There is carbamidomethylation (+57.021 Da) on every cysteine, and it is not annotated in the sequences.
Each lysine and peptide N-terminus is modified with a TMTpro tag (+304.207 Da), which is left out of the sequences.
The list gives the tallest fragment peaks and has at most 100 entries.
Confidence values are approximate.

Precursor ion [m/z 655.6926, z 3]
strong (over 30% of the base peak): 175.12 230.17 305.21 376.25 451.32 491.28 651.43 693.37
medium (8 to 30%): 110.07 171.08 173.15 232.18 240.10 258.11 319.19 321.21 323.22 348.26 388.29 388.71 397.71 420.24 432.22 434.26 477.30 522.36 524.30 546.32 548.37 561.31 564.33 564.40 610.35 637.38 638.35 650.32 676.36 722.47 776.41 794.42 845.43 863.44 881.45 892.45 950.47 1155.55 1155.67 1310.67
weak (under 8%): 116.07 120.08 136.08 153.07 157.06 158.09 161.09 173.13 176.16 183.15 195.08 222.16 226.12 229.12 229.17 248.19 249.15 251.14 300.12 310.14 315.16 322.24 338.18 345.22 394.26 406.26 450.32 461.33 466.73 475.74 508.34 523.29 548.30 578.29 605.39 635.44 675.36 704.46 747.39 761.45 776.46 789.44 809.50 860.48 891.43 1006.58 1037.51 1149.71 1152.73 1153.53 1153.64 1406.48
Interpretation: ATSETSSSTSASLK 99%
Measured neutral mass: 1964.056 Da | Residues the ladder does not order: S7-T9
Peak annotations: 451.32: y1, 305.21: cleaved tag, 693.37: b4, 376.25: b1, 651.43: y3, 564.33: b3, 564.40: y2, 794.42: b5, 348.26: a1, 477.30: b2, 881.45: b6, 776.41: b5-H2O, 546.32: b3-H2O, 722.47: y4, 863.44: b6-H2O, 950.47: b7-H2O, 675.36: b4-H2O, 1037.51: b8-H2O, 809.50: y5, 1153.64: y9-H2O, 704.46: y4-H2O

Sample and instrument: The material is from Mus musculus. Sample conditions: material: chondrocytes; extract: total protein (unenriched); fraction: 02. Proteolysis: trypsin. For these measurements the instrument was Orbitrap Fusion Lumos.